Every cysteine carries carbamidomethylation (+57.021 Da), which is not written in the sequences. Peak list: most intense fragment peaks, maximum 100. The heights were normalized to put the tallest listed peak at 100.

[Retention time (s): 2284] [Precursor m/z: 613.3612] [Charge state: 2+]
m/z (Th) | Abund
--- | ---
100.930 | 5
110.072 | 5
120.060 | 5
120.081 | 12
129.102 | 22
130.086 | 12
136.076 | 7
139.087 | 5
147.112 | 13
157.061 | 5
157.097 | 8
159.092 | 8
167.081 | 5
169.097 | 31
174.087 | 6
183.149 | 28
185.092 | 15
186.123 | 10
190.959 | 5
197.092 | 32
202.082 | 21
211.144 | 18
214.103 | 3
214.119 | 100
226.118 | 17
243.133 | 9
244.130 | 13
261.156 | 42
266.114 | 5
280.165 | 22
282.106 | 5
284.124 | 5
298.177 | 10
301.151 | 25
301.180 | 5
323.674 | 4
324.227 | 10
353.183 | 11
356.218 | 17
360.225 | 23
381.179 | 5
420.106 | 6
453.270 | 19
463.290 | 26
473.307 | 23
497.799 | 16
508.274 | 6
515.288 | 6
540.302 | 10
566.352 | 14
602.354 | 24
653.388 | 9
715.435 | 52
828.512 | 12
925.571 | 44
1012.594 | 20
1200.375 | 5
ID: VNSPILEIVNK [almost certain]
Chemical formula: C55H96N14O17
Precursor error: +0.0 ppm
Bonds covered: 9 of 10
Protein match: Apolipoprotein B-100 (LOC106571178, A0A1S3M854)
Residues: 1501-1511
Species: Salmo salar
Peak labels: 147.11 -> y1, 261.16 -> y2, 360.23 -> y3, 473.31 -> y4, 602.35 -> y5, 715.44 -> y6, 828.51 -> y7, 925.57 -> y8, 463.29 -> y8²⁺, 1012.59 -> y9, 214.12 -> b2, 301.15 -> b3, 129.10 -> y1-H2O, 130.09 -> y1-NH3, 244.13 -> y2-NH3, 497.80 -> y9-H2O²⁺, 197.09 -> b2-NH3, 284.12 -> b3-NH3, 381.18 -> b4-NH3, 186.12 -> a2, 157.10 -> int SP-CO, 167.08 -> int SP-H2O, 174.09 -> int NS-CO, 183.15 -> int PI-CO, 185.09 -> int SP, 202.08 -> int NS, 211.14 -> int PI, 243.13 -> int LE, 280.17 -> int SPI-H2O, 298.18 -> int SPI, 324.23 -> int PIL, 356.22 -> int ILE, 453.27 -> int PILE, 566.35 -> int PILEI

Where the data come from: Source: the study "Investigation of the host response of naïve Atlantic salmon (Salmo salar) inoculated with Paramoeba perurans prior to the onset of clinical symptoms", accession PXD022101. The sample comes from Salmo salar. Recorded for this sample: material: blood serum. The digestion used trypsin. These are HCD spectra acquired on Q Exactive.